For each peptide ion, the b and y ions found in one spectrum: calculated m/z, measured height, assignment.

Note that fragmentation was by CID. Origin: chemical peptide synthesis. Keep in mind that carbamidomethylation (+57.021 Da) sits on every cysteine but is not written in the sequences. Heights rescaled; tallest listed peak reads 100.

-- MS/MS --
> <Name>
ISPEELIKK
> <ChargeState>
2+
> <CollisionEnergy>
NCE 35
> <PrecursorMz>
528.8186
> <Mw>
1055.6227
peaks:
201.123|3.7 = b2
251.192|0.2 = y4++
275.208|1.3 = y2
298.176|0.1 = b3
380.234|0.3 = y6++
388.292|0.7 = y3
427.219|0.4 = b4
428.761|100.0 = y7++
455.766|0.6 = b8++
472.277|16.9 = y8++
556.261|0.5 = b5
630.419|2.4 = y5
669.345|0.9 = b6
759.461|1.3 = y6
782.429|1.6 = b7
856.514|19.4 = y7
910.524|1.3 = b8
943.546|1.1 = y8

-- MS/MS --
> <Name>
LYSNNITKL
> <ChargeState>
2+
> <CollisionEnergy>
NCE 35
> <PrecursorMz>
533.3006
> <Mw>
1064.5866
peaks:
260.197|11.6 = y2
277.155|25.1 = b2
361.245|13.2 = y3
364.187|4.2 = b3
395.227|2.2 = y7++
467.753|44.5 = b8++
474.329|4.3 = y4
476.759|21.6 = y8++
478.230|2.6 = b4
588.372|3.2 = y5
592.273|5.4 = b5
702.414|8.5 = y6
705.357|10.2 = b6
789.446|100.0 = y7
806.404|17.6 = b7
934.499|11.1 = b8
952.510|5.7 = y8

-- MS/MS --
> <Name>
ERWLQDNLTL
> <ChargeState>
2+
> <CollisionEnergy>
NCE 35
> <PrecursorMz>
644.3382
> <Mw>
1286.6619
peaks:
233.150|23.7 = y2
286.151|5.1 = b2
346.234|2.7 = y3
357.190|0.3 = b5++
414.704|0.5 = b6++
460.277|1.9 = y4
472.230|3.9 = b3
528.267|17.6 = b8++
575.304|8.6 = y5
578.791|100.0 = b9++
585.314|12.5 = b4
703.362|10.9 = y6
713.373|17.0 = b5
816.446|2.1 = y7
828.400|7.3 = b6
942.443|6.8 = b7
1002.525|6.1 = y8
1055.527|42.9 = b8
1156.575|3.0 = b9
1158.627|0.5 = y9

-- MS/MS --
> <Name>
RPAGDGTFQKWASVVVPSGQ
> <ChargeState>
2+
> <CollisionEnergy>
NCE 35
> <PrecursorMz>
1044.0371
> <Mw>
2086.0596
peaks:
291.130|0.3 = y3
325.198|0.3 = b3
382.220|0.6 = b4
388.183|52.2 = y4
487.251|14.4 = y5
497.247|21.8 = b5
529.773|0.5 = b10++
554.268|1.1 = b6
579.319|0.9 = y11++
586.320|2.6 = y6
622.812|1.6 = b11++
643.349|0.8 = y12++
655.316|2.7 = b7
658.331|5.3 = b12++
685.388|2.5 = y7
701.847|1.4 = b13++
751.381|8.0 = b14++
767.407|0.4 = y14++
772.420|2.0 = y8
800.915|21.1 = b15++
802.384|6.4 = b8
843.457|4.4 = y9
850.449|49.6 = b16++
853.431|0.6 = y16++
898.976|7.7 = b17++
917.460|0.4 = y18++
930.443|17.4 = b9
942.492|7.8 = b18++
965.987|0.5 = y19++
971.003|17.4 = b19++
1029.536|3.7 = y10
1058.538|14.9 = b10
1157.631|6.3 = y11
1244.617|15.2 = b11
1285.690|1.2 = y12
1315.654|17.0 = b12
1402.686|4.1 = b13
1432.758|0.8 = y13
1501.755|17.3 = b14
1533.806|0.2 = y14
1590.828|15.7 = y15
1600.823|28.9 = b15
1699.891|100.0 = b16
1705.854|0.5 = y16
1762.876|3.0 = y17
1796.944|0.1 = b17
1833.913|4.0 = y18
1930.966|0.6 = y19
1940.998|0.2 = b19

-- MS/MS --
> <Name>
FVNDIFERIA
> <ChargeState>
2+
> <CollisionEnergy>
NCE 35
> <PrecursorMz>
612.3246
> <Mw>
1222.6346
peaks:
203.139|5.2 = y2
247.144|7.4 = b2
359.240|18.8 = y3
361.187|11.0 = b3
476.214|9.6 = b4
488.283|22.7 = y4
489.256|12.7 = y8++
511.259|56.3 = b8++
538.790|1.5 = y9++
567.801|48.7 = b9++
589.298|37.5 = b5
635.351|100.0 = y5
736.366|1.6 = b6
748.435|9.9 = y6
863.462|24.2 = y7
865.409|2.4 = b7
977.505|38.1 = y8
1021.510|20.8 = b8

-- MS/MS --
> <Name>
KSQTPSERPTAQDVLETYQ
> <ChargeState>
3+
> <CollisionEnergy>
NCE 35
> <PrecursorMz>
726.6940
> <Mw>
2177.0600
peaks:
216.134|0.1 = b2
310.140|4.5 = y2
315.166|0.1 = b6++
344.193|0.1 = b3
411.187|3.3 = y3
445.241|0.4 = b4
457.738|0.5 = b8++
506.265|0.3 = b9++
540.230|2.9 = y4
542.293|0.4 = b5
556.788|0.8 = b10++
592.307|0.9 = b11++
629.325|0.5 = b6
653.314|7.3 = y5
656.336|1.8 = b12++
713.850|1.2 = b13++
752.383|0.4 = y6
758.368|0.2 = b7
763.384|11.1 = b14++
775.378|0.1 = y13++
819.926|17.2 = b15++
867.409|1.0 = y7
867.421|1.0 = y15++
884.447|34.7 = b16++
914.469|0.1 = b8
934.971|35.8 = b17++
995.468|0.6 = y8
1011.522|0.2 = b9
1016.503|100.0 = b18++
1025.490|1.0 = y18++
1066.505|0.2 = y9
1112.569|0.4 = b10
1183.607|0.1 = b11
1264.606|0.2 = y11
1311.665|0.1 = b12
1426.692|0.1 = b13
1636.781|0.1 = y14

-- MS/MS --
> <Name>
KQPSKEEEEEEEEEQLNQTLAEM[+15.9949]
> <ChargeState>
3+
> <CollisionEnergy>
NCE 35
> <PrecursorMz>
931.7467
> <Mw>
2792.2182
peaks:
285.174|0.8 = b5++
295.096|3.0 = y2
354.214|3.8 = b3
366.133|6.7 = y3
414.217|1.1 = b7++
441.246|3.0 = b4
479.217|6.9 = y4
543.259|3.3 = b9++
569.341|1.5 = b5
580.265|5.3 = y5
607.780|5.3 = b10++
672.302|9.0 = b11++
698.383|3.4 = b6
708.323|9.7 = y6
736.823|18.0 = b12++
801.344|29.2 = b13++
822.366|12.3 = y7
827.426|8.8 = b7
865.866|32.2 = b14++
956.468|4.1 = b8
986.437|31.6 = b16++
1043.458|16.1 = b17++
1063.509|13.5 = y9
1085.511|4.6 = b9
1107.488|23.2 = b18++
1158.011|22.0 = b19++
1192.551|3.2 = y10
1214.554|77.6 = b10
1220.513|2.0 = y20++
1250.072|100.0 = b21++
1269.040|8.3 = y21++
1314.593|84.4 = b22++
1321.594|5.8 = y11
1333.069|1.7 = y22++
1343.596|0.4 = b11
1450.637|3.2 = y12
1472.639|1.1 = b12
1579.679|1.1 = y13
1601.681|0.4 = b13
1708.722|2.1 = y14

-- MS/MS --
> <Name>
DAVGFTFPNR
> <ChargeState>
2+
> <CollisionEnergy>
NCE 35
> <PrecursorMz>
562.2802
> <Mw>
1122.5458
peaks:
175.119|6.8 = y1
187.071|12.9 = b2
286.140|27.4 = b3
289.162|12.9 = y2
317.669|0.2 = y5++
343.161|14.0 = b4
386.215|61.5 = y3
391.203|5.7 = y6++
419.714|2.4 = y7++
469.248|85.7 = y8++
490.230|44.5 = b5
504.767|3.7 = y9++
533.283|56.1 = y4
591.277|32.4 = b6
634.331|86.3 = y5
738.346|22.1 = b7
781.399|27.5 = y6
835.398|7.0 = b8
838.421|100.0 = y7
937.489|4.9 = y8
949.441|3.4 = b9
1008.526|0.1 = y9